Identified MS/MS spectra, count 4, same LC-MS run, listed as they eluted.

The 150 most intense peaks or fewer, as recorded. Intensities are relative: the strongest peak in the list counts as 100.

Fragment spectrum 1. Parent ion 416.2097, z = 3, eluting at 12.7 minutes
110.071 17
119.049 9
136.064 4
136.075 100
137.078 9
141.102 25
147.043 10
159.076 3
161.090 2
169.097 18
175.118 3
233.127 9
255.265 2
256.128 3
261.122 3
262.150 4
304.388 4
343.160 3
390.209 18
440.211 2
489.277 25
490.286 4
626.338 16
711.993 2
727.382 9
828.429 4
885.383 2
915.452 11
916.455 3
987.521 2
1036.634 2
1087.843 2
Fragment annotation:
* 175.118 = y_1
* 262.150 = y_2
* 390.209 = y_3
* 489.277 = y_4
* 626.338 = y_5
* 727.382 = y_6
* 828.429 = y_7
* 915.452 = y_8
* 261.122 = b_2
* 233.127 = a_2
* 141.102 = int PA-28
* 159.076 = int AS
* 169.097 = int PA
* 256.128 = int PAS
* 110.071 = immonium H
* 136.075 = immonium Y
* 137.078 = immonium Y iso1
* 916.455 = y_8 iso1
Shortlist:
1. YPASTTHVQSR: very high

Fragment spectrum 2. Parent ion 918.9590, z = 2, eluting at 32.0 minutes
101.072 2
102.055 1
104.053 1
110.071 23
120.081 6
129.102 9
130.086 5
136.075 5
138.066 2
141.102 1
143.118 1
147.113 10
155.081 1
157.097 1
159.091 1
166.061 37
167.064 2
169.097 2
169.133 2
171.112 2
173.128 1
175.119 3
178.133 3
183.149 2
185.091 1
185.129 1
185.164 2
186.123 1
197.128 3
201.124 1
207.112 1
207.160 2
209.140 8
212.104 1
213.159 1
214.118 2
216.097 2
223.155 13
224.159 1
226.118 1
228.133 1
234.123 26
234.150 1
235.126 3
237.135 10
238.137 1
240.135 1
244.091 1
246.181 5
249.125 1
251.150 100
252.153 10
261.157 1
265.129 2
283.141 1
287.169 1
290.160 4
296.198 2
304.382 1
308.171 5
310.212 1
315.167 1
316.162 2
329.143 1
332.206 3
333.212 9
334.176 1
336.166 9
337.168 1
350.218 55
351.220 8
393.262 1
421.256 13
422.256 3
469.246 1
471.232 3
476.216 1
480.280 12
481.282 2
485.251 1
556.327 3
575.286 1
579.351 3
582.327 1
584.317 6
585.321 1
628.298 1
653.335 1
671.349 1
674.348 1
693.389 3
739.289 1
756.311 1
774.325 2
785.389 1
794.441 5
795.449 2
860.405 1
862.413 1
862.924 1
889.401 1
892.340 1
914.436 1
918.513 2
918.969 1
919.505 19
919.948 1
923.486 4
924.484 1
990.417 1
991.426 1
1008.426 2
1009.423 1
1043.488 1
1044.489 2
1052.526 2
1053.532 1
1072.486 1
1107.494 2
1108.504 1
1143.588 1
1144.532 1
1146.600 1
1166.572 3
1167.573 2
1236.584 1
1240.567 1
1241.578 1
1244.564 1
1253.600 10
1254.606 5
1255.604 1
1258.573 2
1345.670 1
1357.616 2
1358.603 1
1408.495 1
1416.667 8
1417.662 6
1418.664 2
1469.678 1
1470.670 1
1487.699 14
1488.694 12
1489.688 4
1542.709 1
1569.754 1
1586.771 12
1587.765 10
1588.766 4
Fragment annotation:
* 147.113 = y_1
* 246.181 = y_2
* 333.212 = y_3
* 480.280 = y_4
* 579.351 = y_5
* 693.389 = y_6
* 794.441 = y_7
* 923.486 = y_8
* 1052.526 = y_9
* 1166.572 = y_10
* 1253.600 = y_11
* 1416.667 = y_12
* 1487.699 = y_13
* 1586.771 = y_14
* 862.413 = y_15^2
* 251.150 = b_2
* 350.218 = b_3
* 421.256 = b_4
* 584.317 = b_5
* 671.349 = b_6
* 785.389 = b_7
* 914.436 = b_8
* 1043.488 = b_9
* 1144.532 = b_10
* 1258.573 = b_11
* 129.102 = y_1-18
* 130.086 = y_1-17
* 1236.584 = y_11-17
* 1469.678 = y_13-18
* 1470.670 = y_13-17
* 1569.754 = y_14-17
* 332.206 = b_3-18
* 653.335 = b_6-18
* 1240.567 = b_11-18
* 223.155 = a_2
* 393.262 = a_4
* 556.327 = a_5
* 143.118 = int VA-28
* 171.112 = int VA
* 186.123 = int NV-28
* 209.140 = int HV-28
* 214.118 = int NV
* 216.097 = int TN
* 237.135 = int HV
* 244.091 = int NE
* 308.171 = int HVA
* 315.167 = int TNV
* 334.176 = int VAY
* 471.232 = int HVAY
* 102.055 = immonium E
* 110.071 = immonium H
* 120.081 = immonium F
* 136.075 = immonium Y
* 224.159 = a_2 iso1
* 238.137 = int HV iso1
* 252.153 = b_2 iso1
* 351.220 = b_3 iso1
* 422.256 = b_4 iso1
* 481.282 = y_4 iso1
* 585.321 = b_5 iso1
* 795.449 = y_7 iso1
* 924.484 = y_8 iso1
* 1053.532 = y_9 iso1
* 1167.573 = y_10 iso1
* 1241.578 = b_11-18 iso1
* 1254.606 = y_11 iso1
* 1255.604 = y_11 iso2
* 1417.662 = y_12 iso1
* 1418.664 = y_12 iso2
* 1488.694 = y_13 iso1
* 1489.688 = y_13 iso2
* 1587.765 = y_14 iso1
* 1588.766 = y_14 iso2
Shortlist:
1. IHVAYSNEETNVFSVK: very high

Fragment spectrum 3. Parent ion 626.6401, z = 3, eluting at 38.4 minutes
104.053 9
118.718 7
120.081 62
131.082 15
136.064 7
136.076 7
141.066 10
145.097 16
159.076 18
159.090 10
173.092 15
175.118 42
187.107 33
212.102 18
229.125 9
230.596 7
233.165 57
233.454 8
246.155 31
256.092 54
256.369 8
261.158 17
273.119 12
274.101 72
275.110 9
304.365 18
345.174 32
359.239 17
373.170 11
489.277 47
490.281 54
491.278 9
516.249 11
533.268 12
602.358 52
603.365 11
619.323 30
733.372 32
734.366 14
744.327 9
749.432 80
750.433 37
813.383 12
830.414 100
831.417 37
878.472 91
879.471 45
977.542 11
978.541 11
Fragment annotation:
* 175.118 = y_1
* 246.155 = y_2
* 359.239 = y_3
* 490.281 = y_4
* 619.323 = y_5
* 733.372 = y_6
* 830.414 = y_7
* 261.158 = b_2
* 533.268 = b_5
* 229.125 = y_2-17
* 813.383 = y_7-17
* 516.249 = b_5-17
* 233.165 = a_2
* 131.082 = int SA-28
* 141.066 = int SA-18
* 145.097 = int TA-28
* 159.076 = int SA
* 173.092 = int TA
* 212.102 = int PN
* 273.119 = int SAN
* 104.053 = immonium M
* 120.081 = immonium F
* 831.417 = y_7 iso1
Shortlist:
1. LFSANITADDPNEMIAR: very high

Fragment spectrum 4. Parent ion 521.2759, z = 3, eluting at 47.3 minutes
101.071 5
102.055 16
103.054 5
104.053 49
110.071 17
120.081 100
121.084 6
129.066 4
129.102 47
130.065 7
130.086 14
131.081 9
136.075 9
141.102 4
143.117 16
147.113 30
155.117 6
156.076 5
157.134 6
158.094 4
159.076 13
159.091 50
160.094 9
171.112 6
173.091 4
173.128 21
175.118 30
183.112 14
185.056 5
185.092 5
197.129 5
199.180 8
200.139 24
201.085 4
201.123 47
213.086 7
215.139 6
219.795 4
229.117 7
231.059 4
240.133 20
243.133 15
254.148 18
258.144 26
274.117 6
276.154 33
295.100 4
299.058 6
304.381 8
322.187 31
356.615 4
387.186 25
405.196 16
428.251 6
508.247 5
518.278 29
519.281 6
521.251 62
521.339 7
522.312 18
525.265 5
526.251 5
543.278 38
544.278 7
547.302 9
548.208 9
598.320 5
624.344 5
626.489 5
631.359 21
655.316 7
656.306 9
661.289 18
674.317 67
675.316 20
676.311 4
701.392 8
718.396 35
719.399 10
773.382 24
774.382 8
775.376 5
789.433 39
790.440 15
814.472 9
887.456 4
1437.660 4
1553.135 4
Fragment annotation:
* 147.113 = y_1
* 276.154 = y_2
* 405.196 = y_3
* 518.278 = y_4
* 631.359 = y_5
* 718.396 = y_6
* 789.433 = y_7
* 200.139 = b_2
* 428.251 = b_4
* 543.278 = b_5
* 674.317 = b_6
* 773.382 = b_7
* 129.102 = y_1-18
* 130.086 = y_1-17
* 258.144 = y_2-18
* 130.065 = y_2-17^2
* 387.186 = y_3-18
* 183.112 = b_2-17
* 525.265 = b_5-18
* 526.251 = b_5-17
* 656.306 = b_6-18
* 131.081 = int AS-28
* 143.117 = int VA-28
* 159.076 = int AS
* 171.112 = int VA
* 173.128 = int SL-28
* 201.123 = int SL
* 215.139 = int LE-28
* 229.117 = int ID
* 231.059 = int DD
* 243.133 = int LE
* 102.055 = immonium E
* 104.053 = immonium M
* 519.281 = y_4 iso1
* 544.278 = b_5 iso1
* 675.316 = b_6 iso1
* 719.399 = y_6 iso1
* 774.382 = b_7 iso1
* 790.440 = y_7 iso1
Shortlist:
1. KAIDDMVASLLEEK: very high

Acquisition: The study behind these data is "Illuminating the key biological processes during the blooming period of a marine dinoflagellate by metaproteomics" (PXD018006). The sample was prepared from Prorocentrum donghaiense. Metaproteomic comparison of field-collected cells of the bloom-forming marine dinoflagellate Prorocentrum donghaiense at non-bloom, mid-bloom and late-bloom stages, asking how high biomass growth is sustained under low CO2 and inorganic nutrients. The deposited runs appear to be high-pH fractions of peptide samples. Sample conditions: material: cells (field phytoplankton); setting: coastal sea, dinoflagellate bloom area; extract: tryptic peptides, high-pH reversed-phase fraction. Peptides were generated by digestion with trypsin. Mass spectrometer Q Exactive HF, fragmentation HCD.